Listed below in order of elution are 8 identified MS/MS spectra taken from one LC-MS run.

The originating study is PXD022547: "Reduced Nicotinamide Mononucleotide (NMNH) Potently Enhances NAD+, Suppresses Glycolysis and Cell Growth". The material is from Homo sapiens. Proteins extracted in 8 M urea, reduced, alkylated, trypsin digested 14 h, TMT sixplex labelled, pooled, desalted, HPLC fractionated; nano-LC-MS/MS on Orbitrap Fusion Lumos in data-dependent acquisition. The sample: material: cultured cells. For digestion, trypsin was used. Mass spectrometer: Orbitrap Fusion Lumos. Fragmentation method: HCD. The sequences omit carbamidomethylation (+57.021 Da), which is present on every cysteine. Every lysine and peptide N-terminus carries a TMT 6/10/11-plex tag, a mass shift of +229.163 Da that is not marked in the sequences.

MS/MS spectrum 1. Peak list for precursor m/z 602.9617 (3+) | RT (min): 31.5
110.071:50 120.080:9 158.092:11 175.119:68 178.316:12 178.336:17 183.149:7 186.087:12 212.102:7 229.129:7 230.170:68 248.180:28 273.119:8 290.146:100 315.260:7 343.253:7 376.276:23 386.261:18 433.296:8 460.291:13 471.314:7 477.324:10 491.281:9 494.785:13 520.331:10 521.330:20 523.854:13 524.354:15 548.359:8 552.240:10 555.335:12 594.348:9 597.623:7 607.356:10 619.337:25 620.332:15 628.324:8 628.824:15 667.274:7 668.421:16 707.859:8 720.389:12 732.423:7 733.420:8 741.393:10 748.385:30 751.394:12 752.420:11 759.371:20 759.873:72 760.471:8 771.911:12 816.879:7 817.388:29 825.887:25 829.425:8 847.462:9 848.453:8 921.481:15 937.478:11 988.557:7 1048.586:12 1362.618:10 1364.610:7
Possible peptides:
1) GFGQEVHRDFDDR - 99%
Mods: only the fixed ones
Share of listed intensity explained: 42%
Bond coverage: 8 of 12
Peak assignments:
110.071  Imm-H
120.080  Imm-F
158.092  y1-NH3
175.119  y1
230.170  tag ion
273.119  y2-NH3
290.146  y2
491.281  b3
552.240  y4
619.337  b4
628.324  b9²⁺
667.274  y5
720.389  a5
748.385  b5
759.371  b11²⁺
816.879  b12²⁺
847.462  b6

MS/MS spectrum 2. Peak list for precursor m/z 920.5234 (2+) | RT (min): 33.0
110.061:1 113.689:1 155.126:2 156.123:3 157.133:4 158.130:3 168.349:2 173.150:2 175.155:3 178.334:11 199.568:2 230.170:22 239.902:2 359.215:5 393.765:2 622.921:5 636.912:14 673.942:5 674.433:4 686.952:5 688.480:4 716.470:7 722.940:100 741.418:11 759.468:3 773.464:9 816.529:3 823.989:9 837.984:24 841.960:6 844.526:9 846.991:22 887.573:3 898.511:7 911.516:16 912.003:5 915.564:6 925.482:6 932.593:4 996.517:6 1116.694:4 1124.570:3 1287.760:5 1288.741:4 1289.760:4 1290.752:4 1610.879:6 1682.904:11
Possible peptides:
1) EKQAKGDTEF - 99%
Mods: only the fixed ones
Share of listed intensity explained: 63%
Bond coverage: 8 of 9
Peak assignments:
230.170  tag ion
359.215  b1
636.912  b5²⁺
688.480  a2
716.470  b2
722.940  b7²⁺
741.418  y9²⁺
773.464  b8²⁺
816.529  a3
837.984  b9²⁺
844.526  b3
887.573  a4
911.516  precursor-H2O²⁺
912.003  precursor-NH3²⁺
915.564  b4
925.482  y6
996.517  y7
1124.570  y8

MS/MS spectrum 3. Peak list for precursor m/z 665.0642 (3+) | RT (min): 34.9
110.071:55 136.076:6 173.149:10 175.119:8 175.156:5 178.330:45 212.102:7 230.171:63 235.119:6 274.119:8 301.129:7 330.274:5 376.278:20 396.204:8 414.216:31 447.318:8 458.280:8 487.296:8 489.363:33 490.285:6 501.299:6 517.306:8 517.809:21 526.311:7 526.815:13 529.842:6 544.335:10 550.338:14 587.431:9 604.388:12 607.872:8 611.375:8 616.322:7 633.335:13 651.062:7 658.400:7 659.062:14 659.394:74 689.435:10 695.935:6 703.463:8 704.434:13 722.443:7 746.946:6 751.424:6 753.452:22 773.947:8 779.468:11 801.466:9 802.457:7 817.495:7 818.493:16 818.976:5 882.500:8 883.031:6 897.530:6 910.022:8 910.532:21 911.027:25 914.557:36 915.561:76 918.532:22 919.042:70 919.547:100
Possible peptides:
1) DRDKIQGFQAK - 99%
Mods: only the fixed ones
Share of listed intensity explained: 25%
Bond coverage: 8 of 10
Peak assignments:
230.171  tag ion
376.278  y1
447.318  y2
487.296  b4²⁺
501.299  b2
550.338  y10³⁺
607.872  b6²⁺
616.322  b3
659.062  precursor-H2O³⁺
659.394  precursor-NH3³⁺
689.435  y8²⁺
704.434  y4-H2O
722.443  y4
746.946  y9²⁺
773.947  b9²⁺
779.468  y5

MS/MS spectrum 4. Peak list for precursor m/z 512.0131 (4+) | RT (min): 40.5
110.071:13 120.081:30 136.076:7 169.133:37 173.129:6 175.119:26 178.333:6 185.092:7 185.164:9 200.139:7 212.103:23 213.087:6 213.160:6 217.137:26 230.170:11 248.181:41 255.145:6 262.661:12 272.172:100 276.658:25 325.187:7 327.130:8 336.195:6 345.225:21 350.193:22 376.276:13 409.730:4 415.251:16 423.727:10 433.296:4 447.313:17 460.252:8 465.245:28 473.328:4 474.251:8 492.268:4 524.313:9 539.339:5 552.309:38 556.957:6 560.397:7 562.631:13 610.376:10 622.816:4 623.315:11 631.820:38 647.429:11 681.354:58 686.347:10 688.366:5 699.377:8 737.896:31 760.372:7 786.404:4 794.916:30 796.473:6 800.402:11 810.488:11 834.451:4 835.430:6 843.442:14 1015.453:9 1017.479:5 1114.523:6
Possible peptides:
1) IMDPNIVGSEHYDVAR - 90%
Mods: only the fixed ones
Share of listed intensity explained: 12%
Bond coverage: 5 of 15
Peak assignments:
110.071  Imm-H
136.076  Imm-Y
175.119  y1
230.170  tag ion
345.225  y3
460.252  y4
623.315  y5
760.372  y6
1015.453  y9-H2O
1114.523  y10-H2O
Another precursor seems to contribute: ANHFFTVTDPR, charge 3, m/z 511.94; its peaks: y2 272.172, b2 415.251, b3 552.309, y6 688.366, b4 699.377, y7 835.430

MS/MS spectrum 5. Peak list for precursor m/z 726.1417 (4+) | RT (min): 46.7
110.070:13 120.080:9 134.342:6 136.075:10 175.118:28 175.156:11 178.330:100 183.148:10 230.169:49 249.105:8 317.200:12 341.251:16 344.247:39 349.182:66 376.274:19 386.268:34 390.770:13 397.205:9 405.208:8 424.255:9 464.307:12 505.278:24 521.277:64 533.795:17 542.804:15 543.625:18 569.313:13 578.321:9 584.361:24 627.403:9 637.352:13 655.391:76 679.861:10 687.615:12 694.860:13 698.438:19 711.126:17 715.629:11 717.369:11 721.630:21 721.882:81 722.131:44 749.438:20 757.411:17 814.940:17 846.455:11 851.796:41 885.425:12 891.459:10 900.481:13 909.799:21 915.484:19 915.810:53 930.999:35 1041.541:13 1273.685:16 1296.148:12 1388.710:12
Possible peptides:
1) RPLLAFACDDKDGKYDSSR - 90%
Mods: only the fixed ones
Share of listed intensity explained: 49%
Bond coverage: 8 of 18
Peak assignments:
120.080  Imm-F
136.075  Imm-Y
175.118  y1
230.169  tag ion
349.182  y3
386.268  b1
390.770  b5²⁺
464.307  b6²⁺
505.278  y9³⁺
521.277  y7²⁺
543.625  y10³⁺
637.352  b9²⁺
694.860  b10²⁺
721.630  precursor-H2O⁴⁺
721.882  precursor-NH3⁴⁺
722.131  precursor-NH3⁴⁺ isotope
757.411  y9²⁺
814.940  y10²⁺
851.796  b16³⁺
930.999  b12²⁺
1041.541  y7
1273.685  b9
1388.710  b10

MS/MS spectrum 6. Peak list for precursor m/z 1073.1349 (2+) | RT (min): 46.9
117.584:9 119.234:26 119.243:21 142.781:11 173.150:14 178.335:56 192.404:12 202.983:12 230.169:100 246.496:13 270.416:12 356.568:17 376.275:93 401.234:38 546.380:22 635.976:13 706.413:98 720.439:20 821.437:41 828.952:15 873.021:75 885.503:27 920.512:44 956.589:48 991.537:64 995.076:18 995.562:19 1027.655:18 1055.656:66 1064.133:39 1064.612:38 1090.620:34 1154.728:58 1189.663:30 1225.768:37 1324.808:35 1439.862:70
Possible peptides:
1) GNPTKVVAVDCGIK - 99%
Mods: only the fixed ones
Share of listed intensity explained: 77%
Bond coverage: 10 of 13
Peak assignments:
230.169  tag ion
376.275  y1
401.234  b2
546.380  y3
706.413  y4
720.439  b10²⁺
821.437  y5
828.952  b12²⁺
873.021  y12²⁺
885.503  b13²⁺
920.512  y6
956.589  b5
991.537  y7
1055.656  b6
1064.133  precursor-H2O²⁺
1064.612  precursor-NH3²⁺
1090.620  y8
1154.728  b7
1189.663  y9
1225.768  b8
1439.862  b10

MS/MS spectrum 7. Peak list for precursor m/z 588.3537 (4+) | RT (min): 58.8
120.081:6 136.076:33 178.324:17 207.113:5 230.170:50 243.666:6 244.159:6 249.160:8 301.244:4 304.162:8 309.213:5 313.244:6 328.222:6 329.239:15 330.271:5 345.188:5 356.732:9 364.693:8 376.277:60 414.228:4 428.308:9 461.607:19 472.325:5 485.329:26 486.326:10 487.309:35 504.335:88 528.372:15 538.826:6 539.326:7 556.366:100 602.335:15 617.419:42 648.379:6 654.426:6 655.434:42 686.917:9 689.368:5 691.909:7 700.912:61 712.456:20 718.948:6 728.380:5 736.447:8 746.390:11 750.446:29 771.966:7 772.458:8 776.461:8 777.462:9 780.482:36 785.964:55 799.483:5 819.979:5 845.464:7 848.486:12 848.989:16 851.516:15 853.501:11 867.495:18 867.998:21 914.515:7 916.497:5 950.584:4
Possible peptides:
1) VVGAVGSDEKVAYLQK - 99%
Mods: only the fixed ones
Share of listed intensity explained: 81%
Bond coverage: 15 of 15
Peak assignments:
136.076  Imm-Y
230.170  tag ion
244.159  y2-NH3²⁺
301.244  a1
309.213  y3²⁺
329.239  b1
376.277  y1
428.308  b2
485.329  b3
486.326  y2-H2O
487.309  y2-NH3
504.335  y2
528.372  a4
556.366  b4
602.335  DEK internal
617.419  y3
654.426  y7²⁺
655.434  b5
689.368  SDEK internal
691.909  b10-H2O²⁺
700.912  b10²⁺
712.456  b6
718.948  y8²⁺
750.446  b11²⁺
776.461  y9²⁺
780.482  y4
785.964  b12²⁺
799.483  b7
819.979  y10²⁺
848.486  y11²⁺
848.989  y11²⁺ isotope
851.516  y5
867.495  b13²⁺
867.998  b13²⁺ isotope
914.515  b8
950.584  y6

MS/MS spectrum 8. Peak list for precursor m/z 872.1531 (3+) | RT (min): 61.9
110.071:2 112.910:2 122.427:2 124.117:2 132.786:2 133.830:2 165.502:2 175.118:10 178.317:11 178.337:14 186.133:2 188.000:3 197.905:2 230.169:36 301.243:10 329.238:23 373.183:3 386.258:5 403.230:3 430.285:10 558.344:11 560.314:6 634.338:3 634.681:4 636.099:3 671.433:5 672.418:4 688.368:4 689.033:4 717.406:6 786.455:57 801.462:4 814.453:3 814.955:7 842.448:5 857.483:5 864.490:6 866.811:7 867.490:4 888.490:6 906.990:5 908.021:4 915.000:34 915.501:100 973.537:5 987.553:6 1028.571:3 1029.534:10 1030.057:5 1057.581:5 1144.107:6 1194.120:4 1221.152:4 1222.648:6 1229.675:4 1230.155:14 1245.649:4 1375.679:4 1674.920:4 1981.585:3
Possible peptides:
1) VTQLDPKEEEVSLQGINTR - 99%
Mods: only the fixed ones
Share of listed intensity explained: 45%
Bond coverage: 12 of 18
Peak assignments:
175.118  y1
230.169  tag ion
301.243  a1
329.238  b1
373.183  y3-NH3
430.285  b2
558.344  b3
560.314  y5
671.433  b4
688.368  y6
786.455  b5
801.462  y7
814.453  b10²⁺
842.448  PKEEE internal
888.490  y8
915.000  y14²⁺
987.553  y9
1245.649  y11